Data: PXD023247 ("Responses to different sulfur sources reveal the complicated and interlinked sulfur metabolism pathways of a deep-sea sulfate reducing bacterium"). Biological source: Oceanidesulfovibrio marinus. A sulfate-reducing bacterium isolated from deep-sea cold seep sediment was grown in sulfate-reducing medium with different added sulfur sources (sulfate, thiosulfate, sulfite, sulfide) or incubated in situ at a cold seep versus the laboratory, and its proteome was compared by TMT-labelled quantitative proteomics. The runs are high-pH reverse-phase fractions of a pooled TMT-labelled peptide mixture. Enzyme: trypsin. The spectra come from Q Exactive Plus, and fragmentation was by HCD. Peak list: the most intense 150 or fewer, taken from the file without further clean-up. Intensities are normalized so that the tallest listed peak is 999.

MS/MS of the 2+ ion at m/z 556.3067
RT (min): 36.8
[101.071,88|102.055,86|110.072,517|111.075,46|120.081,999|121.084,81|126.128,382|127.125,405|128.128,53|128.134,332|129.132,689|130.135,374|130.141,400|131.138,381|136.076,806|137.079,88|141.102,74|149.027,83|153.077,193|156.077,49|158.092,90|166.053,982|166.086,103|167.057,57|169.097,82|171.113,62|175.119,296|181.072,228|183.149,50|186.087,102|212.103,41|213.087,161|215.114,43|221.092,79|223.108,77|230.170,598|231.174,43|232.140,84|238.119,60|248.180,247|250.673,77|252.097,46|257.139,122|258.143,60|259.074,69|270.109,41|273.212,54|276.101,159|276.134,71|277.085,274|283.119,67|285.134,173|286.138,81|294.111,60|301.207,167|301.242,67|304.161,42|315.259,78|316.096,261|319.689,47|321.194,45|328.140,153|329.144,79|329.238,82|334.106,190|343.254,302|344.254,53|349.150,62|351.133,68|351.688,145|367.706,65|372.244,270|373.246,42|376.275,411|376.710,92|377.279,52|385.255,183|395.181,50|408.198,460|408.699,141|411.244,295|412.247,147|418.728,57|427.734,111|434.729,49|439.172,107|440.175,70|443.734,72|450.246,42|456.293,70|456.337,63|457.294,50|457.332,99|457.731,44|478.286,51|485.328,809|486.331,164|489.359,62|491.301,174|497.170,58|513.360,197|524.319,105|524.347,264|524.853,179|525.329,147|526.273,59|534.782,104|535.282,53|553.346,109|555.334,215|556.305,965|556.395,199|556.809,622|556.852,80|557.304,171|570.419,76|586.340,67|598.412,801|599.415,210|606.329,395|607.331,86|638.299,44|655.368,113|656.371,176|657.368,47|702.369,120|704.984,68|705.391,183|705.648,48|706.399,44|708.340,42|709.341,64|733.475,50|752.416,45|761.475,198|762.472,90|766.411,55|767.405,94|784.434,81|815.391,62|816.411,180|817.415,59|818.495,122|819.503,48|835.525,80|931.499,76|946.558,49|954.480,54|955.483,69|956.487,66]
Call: (+229.16)-AALIYGQM(+15.99)
Posterior probability: 99%
Mods: a TMT 6/10/11-plex tag on the N-terminus and oxidation on M8; Molecular formula: C47[13C]4H83N10[15N]O14S; Monoisotopic mass: 1110.5946 Da; Precursor mass error: +3.8 ppm; Intensity explained: 46%; Observed mass: 1110.599 Da; Order taken from the database: none
Labelled peaks:
| m/z | ion |
|---|---|
| 101.071 | Imm-Q |
| 102.055 | y1-CH4SO |
| 126.128 | reporter |
| 127.125 | reporter |
| 128.128 | reporter |
| 128.134 | reporter |
| 129.132 | reporter |
| 130.135 | reporter |
| 130.141 | reporter |
| 131.138 | reporter |
| 136.076 | Imm-Y |
| 137.079 | Imm-Y isotope |
| 166.053 | y1 |
| 167.057 | y1 isotope |
| 230.170 | tag ion |
| 231.174 | tag ion isotope |
| 273.212 | a1 |
| 276.101 | y2-H2O |
| 277.085 | y2-NH3 |
| 294.111 | y2 |
| 301.207 | b1 |
| 334.106 | y3-NH3 |
| 349.150 | internal YGQ |
| 351.133 | y3 |
| 372.244 | b2 |
| 373.246 | b2 isotope |
| 457.332 | a3 |
| 485.328 | b3 |
| 486.331 | b3 isotope |
| 497.170 | y4-NH3 |
| 556.305 | parent^2 |
| 556.809 | parent^2 isotope |
| 570.419 | a4 |
| 598.412 | b4 |
| 599.415 | b4 isotope |
| 761.475 | b5 |
| 762.472 | b5 isotope |
| 818.495 | b6 |
| 819.503 | b6 isotope |
| 946.558 | b7 |